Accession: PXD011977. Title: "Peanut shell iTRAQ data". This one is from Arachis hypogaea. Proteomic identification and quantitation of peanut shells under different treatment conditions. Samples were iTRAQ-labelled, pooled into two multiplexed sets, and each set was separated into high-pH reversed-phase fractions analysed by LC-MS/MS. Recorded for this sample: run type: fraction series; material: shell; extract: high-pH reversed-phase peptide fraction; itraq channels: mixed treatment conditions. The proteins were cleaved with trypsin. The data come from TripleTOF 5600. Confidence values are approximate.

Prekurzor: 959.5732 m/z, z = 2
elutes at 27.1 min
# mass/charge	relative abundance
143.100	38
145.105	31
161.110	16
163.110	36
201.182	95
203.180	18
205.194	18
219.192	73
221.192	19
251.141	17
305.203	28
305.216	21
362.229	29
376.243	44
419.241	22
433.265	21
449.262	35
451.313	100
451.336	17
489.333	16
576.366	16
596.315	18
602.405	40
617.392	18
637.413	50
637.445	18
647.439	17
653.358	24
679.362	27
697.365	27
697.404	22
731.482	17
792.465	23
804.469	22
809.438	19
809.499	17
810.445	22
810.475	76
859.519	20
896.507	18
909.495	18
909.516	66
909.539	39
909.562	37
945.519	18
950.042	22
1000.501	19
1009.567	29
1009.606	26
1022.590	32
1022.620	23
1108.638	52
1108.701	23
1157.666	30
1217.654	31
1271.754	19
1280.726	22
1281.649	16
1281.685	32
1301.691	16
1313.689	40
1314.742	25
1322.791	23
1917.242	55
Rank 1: [+304.2054]-GSFTIVLSGDSVK[+304.2054] (prob. 99%)
Formula: C72[13C]14H144N20[15N]2O26 | Calculated mass: 1917.1033 Da | Mass error: +14.9 ppm | Intensity explained: 30% | Order taken from the database: S8-D10, S11-V12
Peak assignments:
b1 362.229
b2 449.262
y1 451.313
y3 637.413
b4-H2O 679.362
b4 697.365
b5-H2O 792.465
b5 810.475
y6 896.507
b6 909.539
y7 1009.567
b7 1022.620
y8 1108.638
b10 1281.685
y10 1322.791